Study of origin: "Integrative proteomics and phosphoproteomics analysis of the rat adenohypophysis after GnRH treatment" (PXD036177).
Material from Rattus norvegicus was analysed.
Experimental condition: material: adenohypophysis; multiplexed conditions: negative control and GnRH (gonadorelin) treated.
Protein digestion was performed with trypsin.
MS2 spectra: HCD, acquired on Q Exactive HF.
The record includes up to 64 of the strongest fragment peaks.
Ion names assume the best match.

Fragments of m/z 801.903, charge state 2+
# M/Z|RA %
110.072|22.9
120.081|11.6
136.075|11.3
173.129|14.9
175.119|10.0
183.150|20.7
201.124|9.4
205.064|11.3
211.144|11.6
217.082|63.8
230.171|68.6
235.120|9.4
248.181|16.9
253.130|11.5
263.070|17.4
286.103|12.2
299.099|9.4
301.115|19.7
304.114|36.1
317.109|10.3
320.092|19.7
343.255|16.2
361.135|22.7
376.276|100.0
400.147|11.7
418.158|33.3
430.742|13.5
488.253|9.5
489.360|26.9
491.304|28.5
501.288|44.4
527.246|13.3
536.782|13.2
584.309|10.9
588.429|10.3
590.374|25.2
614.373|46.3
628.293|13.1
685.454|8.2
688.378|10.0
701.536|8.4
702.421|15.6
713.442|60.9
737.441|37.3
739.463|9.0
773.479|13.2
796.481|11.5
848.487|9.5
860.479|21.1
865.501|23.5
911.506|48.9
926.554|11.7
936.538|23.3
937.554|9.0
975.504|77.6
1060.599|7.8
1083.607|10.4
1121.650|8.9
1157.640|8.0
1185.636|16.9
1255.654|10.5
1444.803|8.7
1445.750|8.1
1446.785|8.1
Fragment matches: 376.276 y1, 491.304 y2, 590.374 y3, 737.441 y4, 865.501 y5, 936.538 y6, 1083.607 y7, 1255.654 y9, 201.124 b2, 173.129 a2, 320.092 internal-M[Oxidation]GD, 120.081 immonium F, 230.171 tag ion
Putative IDs:
- TVM[Oxidation]GDFAQFVDK[TMT6plex] (confidence 90%)
PTMs: oxidation on M3 and a TMT 6/10/11-plex tag on K12; Elemental formula: C69[13C]4H112N15[15N]O22S; Theoretical neutral mass: 1601.7962 Da; Intensity explained: 28%; Backbone bonds with an ion: 9 of 11; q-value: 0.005; Source protein: Albumin (Alb, P02770); Organism: Rattus norvegicus; Observed mass: 1601.791 Da; Order not fixed by the main ion series: T1-V2, G4-D5